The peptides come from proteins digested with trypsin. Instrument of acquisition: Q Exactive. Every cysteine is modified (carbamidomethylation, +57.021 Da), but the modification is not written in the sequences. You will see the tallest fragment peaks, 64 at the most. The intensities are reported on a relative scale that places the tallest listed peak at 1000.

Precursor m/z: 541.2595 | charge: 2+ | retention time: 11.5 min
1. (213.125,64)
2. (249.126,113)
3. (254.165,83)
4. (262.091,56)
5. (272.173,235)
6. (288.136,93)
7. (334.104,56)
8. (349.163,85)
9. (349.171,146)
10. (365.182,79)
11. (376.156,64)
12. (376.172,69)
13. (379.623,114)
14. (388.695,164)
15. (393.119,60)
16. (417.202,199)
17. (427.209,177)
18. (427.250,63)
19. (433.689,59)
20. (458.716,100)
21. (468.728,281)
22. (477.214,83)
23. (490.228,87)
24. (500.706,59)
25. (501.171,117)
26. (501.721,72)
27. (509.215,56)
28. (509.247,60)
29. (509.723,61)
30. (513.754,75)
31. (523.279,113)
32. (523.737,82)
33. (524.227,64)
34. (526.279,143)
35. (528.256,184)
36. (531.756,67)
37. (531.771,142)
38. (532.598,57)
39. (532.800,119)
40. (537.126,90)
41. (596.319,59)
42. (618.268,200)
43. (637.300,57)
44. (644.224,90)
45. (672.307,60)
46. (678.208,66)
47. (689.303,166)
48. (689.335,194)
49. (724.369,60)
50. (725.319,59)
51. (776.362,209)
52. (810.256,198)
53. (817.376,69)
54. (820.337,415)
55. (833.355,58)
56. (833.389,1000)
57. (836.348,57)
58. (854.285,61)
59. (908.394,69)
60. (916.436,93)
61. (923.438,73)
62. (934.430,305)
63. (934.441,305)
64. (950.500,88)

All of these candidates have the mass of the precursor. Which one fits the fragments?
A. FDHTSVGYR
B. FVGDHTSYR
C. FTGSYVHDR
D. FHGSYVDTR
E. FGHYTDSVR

The answer is FTGSYVHDR, option C.

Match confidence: near certain
Peak annotations:
- y3, 427.209
- y4, 526.279
- y5, 689.335
- y6, 776.362
- y6(2+), 388.695
- y7, 833.389
- y7(2+), 417.202
- y8, 934.441
- b2, 249.126
- y4-NH3, 509.247
- y5-NH3, 672.307
- y8-H2O, 916.436
- y8-H2O(2+), 458.716
- b3-H2O, 288.136
- b6-H2O, 637.300